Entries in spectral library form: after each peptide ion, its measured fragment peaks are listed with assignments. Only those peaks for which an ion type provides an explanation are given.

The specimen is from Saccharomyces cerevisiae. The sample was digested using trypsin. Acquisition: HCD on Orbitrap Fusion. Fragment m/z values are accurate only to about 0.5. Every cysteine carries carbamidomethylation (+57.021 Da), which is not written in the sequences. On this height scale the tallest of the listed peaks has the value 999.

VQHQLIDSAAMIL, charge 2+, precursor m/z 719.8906
(228.15,64)[b(2)] (245.11,521)[y(2)] (365.13,64)[b(3)] (376.17,54)[y(3)] (447.32,81)[y(4)]
(487.85,308)[b(9)-H2O++] (493.16,160)[b(4)] (496.85,557)[b(9)++] (532.46,601)[b(10)++] (589.15,81)[b(5)-NH3]
(606.24,157)[b(5)] (834.41,104)[b(7)] (835.49,61)[b(7) isotope] (903.36,54)[b(8)-H2O] (921.44,91)[b(8)]
(964.50,70)[a(9)] (974.49,138)[b(9)-H2O] (992.46,215)[b(9)] (993.47,132)[b(9) isotope] (1045.53,48)[b(10)-H2O]
(1063.49,999)[b(10)] (1064.51,653)[b(10) isotope] (1194.51,158)[b(11)] (1195.52,114)[b(11) isotope]
Est. probability: 99%

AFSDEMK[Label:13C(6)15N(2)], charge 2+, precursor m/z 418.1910
(120.08,999)[immonium F] (137.07,302)[y(1)-H2O] (155.13,206)[y(1)] (191.02,661)[a(2)] (219.09,94)[b(2)]
(286.12,229)[y(2)] (288.14,287)[b(3)-H2O] (397.19,108)[y(3)-H2O] (415.18,83)[y(3)] (416.18,23)[y(3) isotope]
(530.22,68)[y(4)] (531.16,20)[y(4) isotope] (617.20,617)[y(5)] (618.15,166)[y(5) isotope] (746.27,48)[y(6)-H2O]
(747.31,50)[y(6)-NH3] (764.27,92)[y(6)] (765.24,41)[y(6) isotope]
Est. probability: 99%

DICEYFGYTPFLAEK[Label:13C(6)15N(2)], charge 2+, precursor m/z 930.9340
(120.05,215)[immonium F] (136.05,240)[immonium Y] (137.07,270)[y(1)-H2O] (155.07,258)[y(1)] (201.14,718)[a(2)]
(229.05,453)[b(2)] (266.13,123)[y(2)-H2O] (267.06,185)[y(2)-NH3] (284.12,262)[y(2)] (355.17,432)[y(3)]
(361.13,111)[a(3)] (389.12,535)[b(3)] (468.33,270)[y(4)] (490.12,138)[a(4)] (518.13,578)[b(4)]
(519.18,145)[b(4) isotope] (653.25,155)[a(5)] (681.20,178)[b(5)] (712.38,999)[y(6)] (713.36,427)[y(6) isotope]
(813.42,564)[y(7)] (814.47,208)[y(7) isotope] (976.50,242)[y(8)] (977.50,165)[y(8) isotope] (1033.46,998)[y(9)]
(1034.44,805)[y(9) isotope] (1180.54,314)[y(10)]
Est. probability: 99%

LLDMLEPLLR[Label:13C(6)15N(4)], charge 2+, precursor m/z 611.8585
(185.06,94)[y(1)] (199.11,875)[a(2)] (227.15,292)[b(2)] (298.17,22)[y(2)] (324.19,21)[b(3)-H2O]
(342.15,417)[b(3)] (445.15,43)[a(4)] (455.29,31)[b(4)-H2O] (473.17,102)[b(4)] (474.17,16)[b(4) isotope]
(490.31,70)[y(4)-H2O] (508.27,555)[y(4)] (509.31,116)[y(4) isotope] (558.26,24)[a(5)] (586.32,21)[b(5)]
(619.36,53)[y(5)-H2O] (637.35,400)[y(5)] (638.33,114)[y(5) isotope] (750.42,399)[y(6)] (751.47,156)[y(6) isotope]
(794.45,24)[b(7)-H2O] (881.47,309)[y(7)] (882.49,132)[y(7) isotope] (978.49,31)[y(8)-H2O] (996.49,999)[y(8)]
(997.49,554)[y(8) isotope] (1109.59,88)[y(9)] (1110.62,53)[y(9) isotope]
Est. probability: 99%